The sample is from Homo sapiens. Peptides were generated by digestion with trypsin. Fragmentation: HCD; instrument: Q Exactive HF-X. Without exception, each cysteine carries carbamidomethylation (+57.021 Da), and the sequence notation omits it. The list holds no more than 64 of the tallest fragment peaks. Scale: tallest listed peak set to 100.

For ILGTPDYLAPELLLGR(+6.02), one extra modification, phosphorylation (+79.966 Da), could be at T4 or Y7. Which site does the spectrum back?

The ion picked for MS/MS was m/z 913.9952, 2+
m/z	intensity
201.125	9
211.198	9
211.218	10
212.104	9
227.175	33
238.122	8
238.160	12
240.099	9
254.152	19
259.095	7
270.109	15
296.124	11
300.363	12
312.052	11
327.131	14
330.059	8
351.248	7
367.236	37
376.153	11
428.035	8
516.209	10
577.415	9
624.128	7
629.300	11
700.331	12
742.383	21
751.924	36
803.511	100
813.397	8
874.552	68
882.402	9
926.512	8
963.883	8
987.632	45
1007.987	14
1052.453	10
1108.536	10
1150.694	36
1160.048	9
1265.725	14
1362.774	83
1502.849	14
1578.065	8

When tested against y10 at 1150.694, y11 at 1265.725 and y12 at 1362.774, the placement at T4 holds and the placement at Y7 does not. The site of modification is T4; the peptide is ILGT(+79.97)PDYLAPELLLGR(+6.02).

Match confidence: 99%
Fragment assignments: 227.18 -> b2, 238.16 -> y2, 351.25 -> y3, 367.24 -> b4-H3PO4, 376.15 -> internal-PDY, 577.42 -> y5, 742.38 -> b7-H3PO4, 751.92 -> y14-H3PO4++, 803.51 -> y7, 874.55 -> y8, 926.51 -> b9-H3PO4, 987.63 -> y9, 1150.69 -> y10, 1265.73 -> y11, 1362.77 -> y12, 1502.85 -> y14-H3PO4